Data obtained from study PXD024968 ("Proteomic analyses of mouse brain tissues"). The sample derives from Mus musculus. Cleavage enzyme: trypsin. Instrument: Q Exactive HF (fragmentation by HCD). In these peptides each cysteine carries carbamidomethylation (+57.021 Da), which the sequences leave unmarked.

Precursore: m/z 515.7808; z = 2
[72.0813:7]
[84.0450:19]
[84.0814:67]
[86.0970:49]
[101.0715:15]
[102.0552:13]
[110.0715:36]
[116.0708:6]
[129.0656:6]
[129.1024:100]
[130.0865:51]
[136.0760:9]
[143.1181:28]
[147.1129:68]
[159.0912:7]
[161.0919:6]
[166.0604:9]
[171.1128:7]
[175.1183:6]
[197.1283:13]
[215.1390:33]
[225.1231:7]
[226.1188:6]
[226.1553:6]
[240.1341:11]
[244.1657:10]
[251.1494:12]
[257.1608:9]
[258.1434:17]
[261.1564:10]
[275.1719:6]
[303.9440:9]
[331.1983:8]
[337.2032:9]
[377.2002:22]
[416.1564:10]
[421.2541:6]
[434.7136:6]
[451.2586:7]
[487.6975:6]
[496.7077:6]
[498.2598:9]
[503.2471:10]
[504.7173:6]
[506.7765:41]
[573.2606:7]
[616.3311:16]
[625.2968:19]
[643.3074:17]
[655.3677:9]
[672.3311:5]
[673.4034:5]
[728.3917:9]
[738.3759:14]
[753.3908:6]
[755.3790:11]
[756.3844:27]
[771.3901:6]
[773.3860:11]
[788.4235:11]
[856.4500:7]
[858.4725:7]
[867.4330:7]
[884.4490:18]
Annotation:
ion	m/z
y1 +K	147.1129
y2 +Q	275.1719
y5 +REL	673.4034
y5^2+	337.2032
y6 +D	788.4235
y7^2+ +I	451.2586
b5	643.3074
b6 +L	756.3844
b7 +Q	884.4490
y1-18	129.1024
y1-17	130.0865
y2-18	257.1608
y2-17	258.1434
b2-18	225.1231
b5-18	625.2968
b6-18	738.3759
a1	102.0552
a2	215.1390
a6	728.3917
a7	856.4500
parent-18^2+	506.7765
imm. E-18	84.0450
imm. K-17	84.0814
imm. L/I	86.0970
imm. Q	101.0715
Candidate: EIDRELQK
Match confidence: firm, 99%
Chemical formula: C43H75N13O16
Mass error: +1.5 ppm
Bonds covered: 6 of 7
Species: Mus musculus
Precursor neutral mass: 1029.547 Da
Likely co-fragmented peptide: YDHLGDSPK, 2+, precursor 516.24. Ions: y2 244.1657, y3 331.1983, b3 416.1564, y5 503.2471, y6 616.3311, y7 753.3908